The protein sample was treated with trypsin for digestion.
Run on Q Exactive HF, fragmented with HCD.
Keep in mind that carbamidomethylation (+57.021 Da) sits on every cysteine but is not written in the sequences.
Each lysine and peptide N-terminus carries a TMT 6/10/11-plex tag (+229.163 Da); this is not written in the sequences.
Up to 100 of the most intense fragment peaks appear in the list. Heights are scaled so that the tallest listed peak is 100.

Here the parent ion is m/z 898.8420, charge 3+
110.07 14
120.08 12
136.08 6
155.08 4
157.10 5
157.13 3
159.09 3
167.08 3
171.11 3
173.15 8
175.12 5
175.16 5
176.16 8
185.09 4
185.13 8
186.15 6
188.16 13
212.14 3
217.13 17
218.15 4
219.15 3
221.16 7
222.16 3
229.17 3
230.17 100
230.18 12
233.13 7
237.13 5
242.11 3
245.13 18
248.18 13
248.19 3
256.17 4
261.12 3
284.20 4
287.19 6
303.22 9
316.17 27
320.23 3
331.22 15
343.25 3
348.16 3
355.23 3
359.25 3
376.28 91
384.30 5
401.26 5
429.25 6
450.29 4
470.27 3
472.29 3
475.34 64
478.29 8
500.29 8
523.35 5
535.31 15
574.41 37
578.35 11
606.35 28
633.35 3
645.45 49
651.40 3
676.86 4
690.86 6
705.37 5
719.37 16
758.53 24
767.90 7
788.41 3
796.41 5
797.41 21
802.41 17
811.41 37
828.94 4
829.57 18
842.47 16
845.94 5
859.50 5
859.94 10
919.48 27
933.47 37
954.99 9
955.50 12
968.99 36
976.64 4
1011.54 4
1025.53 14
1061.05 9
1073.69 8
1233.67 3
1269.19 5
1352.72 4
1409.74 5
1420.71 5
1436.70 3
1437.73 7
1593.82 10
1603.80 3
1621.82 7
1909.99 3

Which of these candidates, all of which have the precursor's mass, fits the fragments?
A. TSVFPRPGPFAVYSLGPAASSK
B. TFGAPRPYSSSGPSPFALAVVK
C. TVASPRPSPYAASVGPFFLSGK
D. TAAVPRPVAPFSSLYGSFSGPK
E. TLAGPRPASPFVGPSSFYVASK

Answer: B
Matched fragment ions of the b and y series: 2 for A, 24 for B, 2 for C, 2 for D and 2 for E.

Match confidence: 99%
Labelled peaks: y1 (376.28), y2 (475.34), y3 (574.41), y4 (645.45), y5 (758.53), y6 (829.57), y7 (976.64), y8 (1073.69), b1 (331.22), b2 (478.29), b3 (535.31), b4 (606.35), b6 (859.50), b11²⁺ (690.86), b12 (1437.73), b12²⁺ (719.37), b13²⁺ (767.90), b14 (1621.82), b14²⁺ (811.41), b15²⁺ (859.94), b16²⁺ (933.47), b17²⁺ (968.99), b18²⁺ (1025.53), b19²⁺ (1061.05), y1-NH3 (359.25), b6-NH3 (842.47), b7-NH3²⁺ (470.27), b12-NH3 (1420.71), b14-H2O (1603.80), b14-H2O²⁺ (802.41), a1 (303.22), a2 (450.29), a4 (578.35), a12 (1409.74), a14 (1593.82), GP internal (155.08), PS-CO internal (157.10), AL-CO internal (157.13), PS-H2O internal (167.08), AV internal (171.11), PS internal (185.09), AL internal (185.13), PF-CO internal (217.13), PY-CO internal (233.13), SGP internal (242.11), PF internal (245.13), ALA internal (256.17), PY internal (261.12), LAV internal (284.20), PFA internal (316.17), PYS internal (348.16), ALAV internal (355.23), PFAL internal (429.25), PFALA internal (500.29), F immonium (120.08), Y immonium (136.08), tag ion (230.17)